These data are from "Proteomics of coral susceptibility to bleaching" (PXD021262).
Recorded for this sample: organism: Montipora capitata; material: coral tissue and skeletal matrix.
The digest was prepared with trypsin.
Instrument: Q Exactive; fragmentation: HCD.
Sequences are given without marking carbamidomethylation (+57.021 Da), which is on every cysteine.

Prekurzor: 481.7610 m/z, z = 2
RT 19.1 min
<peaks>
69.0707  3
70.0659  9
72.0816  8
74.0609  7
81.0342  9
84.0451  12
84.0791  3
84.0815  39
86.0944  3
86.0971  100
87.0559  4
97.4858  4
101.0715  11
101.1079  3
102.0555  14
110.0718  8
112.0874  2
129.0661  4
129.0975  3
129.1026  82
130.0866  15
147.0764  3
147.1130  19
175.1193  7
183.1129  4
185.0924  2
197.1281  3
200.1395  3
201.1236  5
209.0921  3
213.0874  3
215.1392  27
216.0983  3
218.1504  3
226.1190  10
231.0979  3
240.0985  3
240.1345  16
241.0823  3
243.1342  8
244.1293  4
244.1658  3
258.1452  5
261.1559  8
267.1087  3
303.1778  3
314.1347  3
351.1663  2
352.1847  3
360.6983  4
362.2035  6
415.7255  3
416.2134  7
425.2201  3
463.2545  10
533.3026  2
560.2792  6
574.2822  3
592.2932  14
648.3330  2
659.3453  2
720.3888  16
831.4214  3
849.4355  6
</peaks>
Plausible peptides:
#1 ELKETTNK - 65%
#2 LEKETTNK - 30%
Measured neutral mass: 961.507 Da
Annotated peaks (first sequence): immonium T (74.0609), immonium E-H2O (84.0451), immonium K-NH3 (84.0815), immonium L/I (86.0971), immonium N (87.0559), immonium K (101.1079), a1 (102.0555), y1-H2O (129.1026), y1-NH3 (130.0866), y1 (147.1130), int. ET-H2O (213.0874), a2 (215.1392), int. TN (216.0983), int. ET (231.0979), int. KE-H2O (240.1345), b2 (243.1342), y2-NH3 (244.1293), int. KE (258.1452), y2 (261.1559), y6-NH3 2+ (352.1847), y6 2+ (360.6983), y3 (362.2035), y4 (463.2545), y5-H2O (574.2822), y5 (592.2932), y6 (720.3888)